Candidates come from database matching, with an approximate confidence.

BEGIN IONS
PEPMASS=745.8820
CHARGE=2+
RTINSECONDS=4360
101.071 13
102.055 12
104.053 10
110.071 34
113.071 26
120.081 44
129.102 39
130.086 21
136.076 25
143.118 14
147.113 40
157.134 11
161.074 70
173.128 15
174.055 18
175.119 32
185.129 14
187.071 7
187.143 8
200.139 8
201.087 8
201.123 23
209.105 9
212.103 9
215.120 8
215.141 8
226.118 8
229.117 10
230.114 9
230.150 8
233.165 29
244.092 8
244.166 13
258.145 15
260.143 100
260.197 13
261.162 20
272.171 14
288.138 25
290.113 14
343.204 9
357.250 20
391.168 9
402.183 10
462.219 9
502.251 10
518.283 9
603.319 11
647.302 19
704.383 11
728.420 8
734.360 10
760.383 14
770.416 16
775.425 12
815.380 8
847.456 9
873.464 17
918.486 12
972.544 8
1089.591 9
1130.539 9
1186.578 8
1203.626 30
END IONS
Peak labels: 147.113 is y1; 260.197 is y2; 518.283 is y4; 704.383 is y6; 775.425 is y7; 1089.591 is y10; 1203.626 is y11; 288.138 is b2; 402.183 is b3; 129.102 is y1-H2O; 130.086 is y1-NH3; 1186.578 is y11-NH3; 161.074 is a1; 260.143 is a2; 258.145 is int ASV; 102.055 is imm E; 104.053 is imm M
Top candidate: [Carbamidomethyl]-MVNSNLASVEELK
Reliability: likely
Next best: none found

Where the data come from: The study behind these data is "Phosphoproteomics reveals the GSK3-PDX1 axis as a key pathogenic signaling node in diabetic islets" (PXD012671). The study covers Homo sapiens and Mus musculus. The sample: material: pancreatic islets. The peptides come from proteins digested with trypsin. Note that the data were acquired on Q Exactive with HCD fragmentation.